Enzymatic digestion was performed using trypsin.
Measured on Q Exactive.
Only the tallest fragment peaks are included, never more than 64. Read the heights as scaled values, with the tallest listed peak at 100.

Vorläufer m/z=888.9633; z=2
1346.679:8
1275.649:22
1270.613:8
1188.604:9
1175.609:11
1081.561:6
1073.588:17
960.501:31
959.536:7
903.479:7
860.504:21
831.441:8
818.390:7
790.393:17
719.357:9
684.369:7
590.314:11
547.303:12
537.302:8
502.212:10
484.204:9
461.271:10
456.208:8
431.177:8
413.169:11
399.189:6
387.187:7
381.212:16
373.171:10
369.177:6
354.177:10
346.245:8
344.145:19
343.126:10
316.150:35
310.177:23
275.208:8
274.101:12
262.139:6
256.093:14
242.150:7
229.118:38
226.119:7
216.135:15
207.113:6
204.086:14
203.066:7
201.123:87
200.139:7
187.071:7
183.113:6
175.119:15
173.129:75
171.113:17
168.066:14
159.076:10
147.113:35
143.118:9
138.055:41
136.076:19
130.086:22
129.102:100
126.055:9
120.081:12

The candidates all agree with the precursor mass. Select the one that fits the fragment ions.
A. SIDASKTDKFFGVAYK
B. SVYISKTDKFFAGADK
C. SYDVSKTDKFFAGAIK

A
Count of matched b and y ions: 12 for A, 2 for B and 1 for C.

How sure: very high
Marked peaks: 147.113: y1+, 310.177: y2+, 381.212: y3+, 537.302: y5+, 684.369: y6+, 831.441: y7+, 959.536: y8+, 1175.609: y10+, 201.123: b2+, 316.150: b3+, 387.187: b4+, 818.390: b8+, 129.102: y1-H2O+, 130.086: y1-NH3+, 183.113: b2-H2O+, 369.177: b4-H2O+, 456.208: b5-H2O+, 173.129: a2+, 790.393: a8+, 256.093: internal-DAS-H2O, 274.101: internal-DAS, 120.081: imm F, 136.076: imm Y